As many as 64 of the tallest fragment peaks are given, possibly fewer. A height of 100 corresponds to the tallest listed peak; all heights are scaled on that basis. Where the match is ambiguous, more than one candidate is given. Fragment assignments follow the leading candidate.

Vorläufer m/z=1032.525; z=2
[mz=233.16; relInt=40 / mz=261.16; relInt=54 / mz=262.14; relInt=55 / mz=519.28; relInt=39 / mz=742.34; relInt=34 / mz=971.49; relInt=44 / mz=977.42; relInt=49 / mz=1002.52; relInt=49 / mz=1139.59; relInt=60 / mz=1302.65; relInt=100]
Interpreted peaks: [(262.14, "y2"), (519.28, "y5"), (1002.52, "y9"), (1139.59, "y10"), (1302.65, "y11"), (261.16, "b2"), (233.16, "a2")]
Top hit: FLESATIYHNQLQGTVDK (prob. 90%)
Calculated monoisotopic mass: 2063.0324 Da
Cleavages seen: 6 of 17
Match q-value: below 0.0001
Protein match: Uncharacterized protein (LOC101247450, A0A3Q7HSI3)
Organism: Solanum lycopersicum
Observed mass: 2063.035 Da

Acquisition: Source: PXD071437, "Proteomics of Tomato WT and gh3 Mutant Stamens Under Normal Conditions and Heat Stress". The sample originates from Solanum lycopersicum. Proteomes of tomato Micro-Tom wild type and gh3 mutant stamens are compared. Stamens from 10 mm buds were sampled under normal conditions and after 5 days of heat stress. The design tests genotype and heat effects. Recorded for this sample: strain: Micro-Tom; material: stamens from 10 mm floral buds. Cleavage enzyme: trypsin. The experiment used Q Exactive as its mass spectrometer.